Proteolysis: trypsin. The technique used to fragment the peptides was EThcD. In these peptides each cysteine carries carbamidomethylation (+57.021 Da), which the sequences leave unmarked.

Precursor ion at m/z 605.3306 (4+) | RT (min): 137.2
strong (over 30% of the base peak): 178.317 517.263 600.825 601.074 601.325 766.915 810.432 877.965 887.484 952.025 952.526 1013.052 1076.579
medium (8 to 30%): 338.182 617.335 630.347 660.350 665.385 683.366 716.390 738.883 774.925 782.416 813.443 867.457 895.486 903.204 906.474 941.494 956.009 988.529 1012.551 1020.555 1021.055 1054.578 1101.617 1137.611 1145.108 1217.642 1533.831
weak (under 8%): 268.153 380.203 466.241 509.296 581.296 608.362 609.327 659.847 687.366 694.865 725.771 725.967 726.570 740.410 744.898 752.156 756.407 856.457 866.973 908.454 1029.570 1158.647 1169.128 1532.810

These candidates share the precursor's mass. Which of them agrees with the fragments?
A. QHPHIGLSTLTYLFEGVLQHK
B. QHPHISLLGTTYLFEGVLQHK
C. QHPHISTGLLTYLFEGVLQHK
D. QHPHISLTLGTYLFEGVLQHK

Pick A, QHPHIGLSTLTYLFEGVLQHK.

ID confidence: very high, 99%
Ions assigned:
* 268.153 = z2
* 380.203 = c3
* 509.296 = z4
* 517.263 = c4
* 600.825 = precursor-18^4
* 601.074 = precursor-17^4
* 601.325 = precursor-17^4 iso1
* 608.362 = z5
* 609.327 = z10^2
* 617.335 = y10^2
* 630.347 = c5
* 659.847 = z11^2
* 660.350 = z11^2 iso1
* 665.385 = z6
* 683.366 = c12^2
* 687.366 = c6
* 716.390 = z12^2
* 766.915 = z13^2
* 774.925 = y13^2
* 813.443 = c14^2
* 866.973 = z15^2
* 877.965 = c15^2
* 887.484 = c8
* 895.486 = z16^2
* 906.474 = c16^2
* 941.494 = z8
* 952.025 = z17^2
* 952.526 = z17^2 iso1
* 956.009 = c17^2
* 988.529 = c9
* 1012.551 = c18^2
* 1013.052 = c18^2 iso1
* 1020.555 = z18^2
* 1021.055 = z18^2 iso1
* 1054.578 = z9
* 1076.579 = c19^2
* 1101.617 = c10
* 1137.611 = z20^2
* 1145.108 = c20^2
* 1217.642 = z10
* 1532.810 = z13
* 1533.831 = z13+1